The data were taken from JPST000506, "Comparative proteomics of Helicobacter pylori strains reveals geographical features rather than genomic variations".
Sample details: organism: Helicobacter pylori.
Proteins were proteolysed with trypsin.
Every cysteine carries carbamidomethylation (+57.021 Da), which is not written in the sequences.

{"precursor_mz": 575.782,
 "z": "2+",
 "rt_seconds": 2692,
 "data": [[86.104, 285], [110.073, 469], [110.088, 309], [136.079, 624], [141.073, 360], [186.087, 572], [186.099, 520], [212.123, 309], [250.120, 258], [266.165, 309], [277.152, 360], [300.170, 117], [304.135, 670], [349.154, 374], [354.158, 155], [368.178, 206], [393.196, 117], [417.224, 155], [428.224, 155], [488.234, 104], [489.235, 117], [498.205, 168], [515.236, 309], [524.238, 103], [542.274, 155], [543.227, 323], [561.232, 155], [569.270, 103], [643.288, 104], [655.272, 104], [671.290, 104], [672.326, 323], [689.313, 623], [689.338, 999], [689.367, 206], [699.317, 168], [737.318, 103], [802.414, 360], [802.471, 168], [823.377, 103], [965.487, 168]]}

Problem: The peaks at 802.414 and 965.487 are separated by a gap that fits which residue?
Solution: The gap amounts to 163.073; the matching residue is tyrosine (Y) at residue mass 163.063.

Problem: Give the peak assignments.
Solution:
- 428.224: y4
- 542.274: y5
- 689.338: y6
- 802.414: y7
- 965.487: y8
- 186.087: b2
- 349.154: b3
- 393.196: y7-NH3++
- 110.073: imm(H)

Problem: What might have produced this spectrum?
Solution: ANYIFNSGHK, probability 0.99

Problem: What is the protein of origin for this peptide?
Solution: TolC family protein (C2R92_08165, A0A2T6SKJ1, Helicobacter pylori), residues 467 to 476 (shared; other genes: 25).

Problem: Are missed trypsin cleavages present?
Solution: None.

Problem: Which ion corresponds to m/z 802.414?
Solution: The peak at m/z 802.414 is y7: the last 7 residues (IFNSGHK), charge 1+.